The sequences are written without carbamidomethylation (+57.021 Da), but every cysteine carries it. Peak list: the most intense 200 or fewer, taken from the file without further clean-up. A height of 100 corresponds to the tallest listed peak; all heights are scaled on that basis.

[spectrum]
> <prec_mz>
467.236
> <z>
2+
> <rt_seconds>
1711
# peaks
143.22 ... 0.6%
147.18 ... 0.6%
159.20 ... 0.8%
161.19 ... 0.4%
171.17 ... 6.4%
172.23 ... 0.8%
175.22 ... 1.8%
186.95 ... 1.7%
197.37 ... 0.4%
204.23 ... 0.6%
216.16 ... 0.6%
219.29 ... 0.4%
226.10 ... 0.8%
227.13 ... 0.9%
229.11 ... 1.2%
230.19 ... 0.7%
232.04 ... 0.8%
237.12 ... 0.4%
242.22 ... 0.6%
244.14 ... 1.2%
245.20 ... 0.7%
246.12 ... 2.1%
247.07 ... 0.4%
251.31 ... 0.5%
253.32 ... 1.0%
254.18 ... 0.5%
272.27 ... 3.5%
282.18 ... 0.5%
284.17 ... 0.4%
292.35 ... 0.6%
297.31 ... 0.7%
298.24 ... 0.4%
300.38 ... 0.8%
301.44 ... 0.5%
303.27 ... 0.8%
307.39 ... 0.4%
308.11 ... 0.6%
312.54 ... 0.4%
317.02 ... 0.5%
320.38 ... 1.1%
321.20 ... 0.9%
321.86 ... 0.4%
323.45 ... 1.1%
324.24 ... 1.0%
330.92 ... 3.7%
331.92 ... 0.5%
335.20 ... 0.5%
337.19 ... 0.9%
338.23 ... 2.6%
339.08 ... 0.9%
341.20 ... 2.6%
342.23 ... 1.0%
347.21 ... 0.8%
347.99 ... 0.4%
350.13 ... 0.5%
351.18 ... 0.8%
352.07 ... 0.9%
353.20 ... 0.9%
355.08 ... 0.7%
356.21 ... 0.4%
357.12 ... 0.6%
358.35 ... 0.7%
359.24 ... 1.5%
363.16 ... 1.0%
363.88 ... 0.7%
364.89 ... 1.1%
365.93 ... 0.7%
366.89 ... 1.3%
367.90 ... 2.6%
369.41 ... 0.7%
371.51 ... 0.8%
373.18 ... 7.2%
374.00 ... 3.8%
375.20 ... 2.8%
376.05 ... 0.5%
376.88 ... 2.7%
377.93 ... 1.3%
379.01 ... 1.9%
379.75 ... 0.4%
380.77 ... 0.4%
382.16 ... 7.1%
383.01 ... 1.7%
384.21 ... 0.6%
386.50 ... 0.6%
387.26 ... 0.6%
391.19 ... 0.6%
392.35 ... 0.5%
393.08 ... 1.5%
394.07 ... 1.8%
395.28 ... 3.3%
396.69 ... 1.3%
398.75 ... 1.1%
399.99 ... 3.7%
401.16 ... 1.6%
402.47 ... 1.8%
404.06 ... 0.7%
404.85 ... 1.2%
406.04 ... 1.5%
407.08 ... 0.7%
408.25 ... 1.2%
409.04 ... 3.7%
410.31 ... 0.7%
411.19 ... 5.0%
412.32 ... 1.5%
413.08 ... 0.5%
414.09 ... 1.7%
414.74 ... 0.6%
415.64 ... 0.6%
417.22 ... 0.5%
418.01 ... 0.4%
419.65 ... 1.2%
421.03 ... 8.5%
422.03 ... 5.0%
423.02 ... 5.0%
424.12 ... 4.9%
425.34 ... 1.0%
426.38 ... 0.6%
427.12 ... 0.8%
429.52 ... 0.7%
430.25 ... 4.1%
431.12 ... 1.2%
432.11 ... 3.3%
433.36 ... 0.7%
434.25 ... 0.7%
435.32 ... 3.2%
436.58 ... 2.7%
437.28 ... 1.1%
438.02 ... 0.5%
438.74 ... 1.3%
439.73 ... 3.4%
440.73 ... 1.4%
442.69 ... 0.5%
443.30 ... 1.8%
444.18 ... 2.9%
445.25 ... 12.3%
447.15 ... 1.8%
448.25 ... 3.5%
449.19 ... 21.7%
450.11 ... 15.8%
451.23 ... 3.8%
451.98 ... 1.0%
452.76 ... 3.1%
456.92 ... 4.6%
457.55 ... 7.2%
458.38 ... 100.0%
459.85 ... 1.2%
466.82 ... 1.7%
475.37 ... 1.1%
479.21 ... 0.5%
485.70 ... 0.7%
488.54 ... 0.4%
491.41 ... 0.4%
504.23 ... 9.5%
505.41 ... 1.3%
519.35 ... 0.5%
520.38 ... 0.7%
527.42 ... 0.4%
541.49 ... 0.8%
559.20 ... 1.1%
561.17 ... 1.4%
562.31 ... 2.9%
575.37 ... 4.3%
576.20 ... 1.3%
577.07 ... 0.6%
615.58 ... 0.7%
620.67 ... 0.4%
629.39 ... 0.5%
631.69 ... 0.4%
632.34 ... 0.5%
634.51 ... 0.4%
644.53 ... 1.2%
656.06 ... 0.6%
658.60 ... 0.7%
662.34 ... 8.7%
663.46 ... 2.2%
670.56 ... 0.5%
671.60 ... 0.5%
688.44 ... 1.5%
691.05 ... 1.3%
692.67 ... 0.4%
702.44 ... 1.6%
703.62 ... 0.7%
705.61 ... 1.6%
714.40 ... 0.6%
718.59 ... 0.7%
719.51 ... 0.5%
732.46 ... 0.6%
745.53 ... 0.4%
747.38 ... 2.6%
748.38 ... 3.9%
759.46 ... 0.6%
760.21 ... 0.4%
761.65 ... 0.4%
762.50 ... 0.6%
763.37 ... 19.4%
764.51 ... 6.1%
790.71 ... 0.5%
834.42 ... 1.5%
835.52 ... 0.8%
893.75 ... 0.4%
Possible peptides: {"VATSAEEAR": 0.99}
Chemical formula: C37H64N12O16 | Matched intensity: 39% | Bonds covered: 6 of 8 | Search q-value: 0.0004 | Observed mass: 932.457 Da
Fragment assignments:
  171.17 b2
  246.12 y2
  272.27 b3
  341.20 b4-H2O
  375.20 y3
  376.05 y3 iso1
  382.16 y7 2+
  430.25 b5
  431.12 b5 iso1
  458.38 parent-H2O 2+
  504.23 y4
  505.41 y4 iso1
  575.37 y5
  576.20 y5 iso1
  662.34 y6
  663.46 y6 iso1
  763.37 y7
  764.51 y7 iso1

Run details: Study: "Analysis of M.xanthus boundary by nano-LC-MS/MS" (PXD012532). The biological source of the sample is Myxococcus xanthus DK 1622. Sample details: strain: DK1622; material: colony cells from interaction zone; medium: CTT agar (1.5%); pairing: wild type with wild type (non-boundary); genotype: wild type. Cleavage enzyme: trypsin. These are CID spectra acquired on LTQ Orbitrap Velos. Fragments were measured at unit resolution, so match them within 0.5 m/z.